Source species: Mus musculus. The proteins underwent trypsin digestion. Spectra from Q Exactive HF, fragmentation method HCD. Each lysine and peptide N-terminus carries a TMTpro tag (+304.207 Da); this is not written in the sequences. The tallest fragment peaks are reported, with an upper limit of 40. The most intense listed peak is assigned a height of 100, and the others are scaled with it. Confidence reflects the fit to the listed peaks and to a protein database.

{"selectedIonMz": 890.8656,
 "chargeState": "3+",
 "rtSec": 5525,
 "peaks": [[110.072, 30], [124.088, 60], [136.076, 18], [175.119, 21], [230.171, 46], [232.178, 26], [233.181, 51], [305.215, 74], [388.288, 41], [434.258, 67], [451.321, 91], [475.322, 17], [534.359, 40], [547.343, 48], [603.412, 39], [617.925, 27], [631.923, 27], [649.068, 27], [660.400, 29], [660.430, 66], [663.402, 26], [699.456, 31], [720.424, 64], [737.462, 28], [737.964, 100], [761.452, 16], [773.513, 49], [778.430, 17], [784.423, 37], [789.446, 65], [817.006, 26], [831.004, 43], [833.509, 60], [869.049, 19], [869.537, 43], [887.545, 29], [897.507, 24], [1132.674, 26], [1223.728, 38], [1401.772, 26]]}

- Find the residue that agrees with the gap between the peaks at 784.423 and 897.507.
  The residue mass of leucine or isoleucine (L/I) is 113.084, which matches the gap of 113.084.

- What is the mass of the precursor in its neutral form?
  2669.575 Da, found by subtracting 1.00728 from the m/z and multiplying the difference by 3.

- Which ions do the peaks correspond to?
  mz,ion
451.32,y_1 +K
784.42,y_4 +GEM(+15.99)
897.51,y_5 +L
434.26,b_1 +E
547.34,b_2 +I
660.43,b_3 +L
773.51,b_4 +L
603.41,b_5^2 +K
631.92,b_6^2 +G
737.96,b_8^2 +PD
831.00,b_9^2 +W
887.55,b_10^2 +I
534.36,y_2-CH4SO
663.40,y_3-CH4SO
720.42,y_4-CH4SO
833.51,y_5-CH4SO
1132.67,y_7-CH4SO
1401.77,y_10-CH4SO
869.54,parent-CH4SO^3
305.22,tag ion

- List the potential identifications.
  {"EILLKGPDWILGEM(+15.99)K": 0.99}

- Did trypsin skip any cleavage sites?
  The sequence shows 1: after K5.

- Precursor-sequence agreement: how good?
  Theory gives m/z 890.8622; the error is then +3.8 ppm.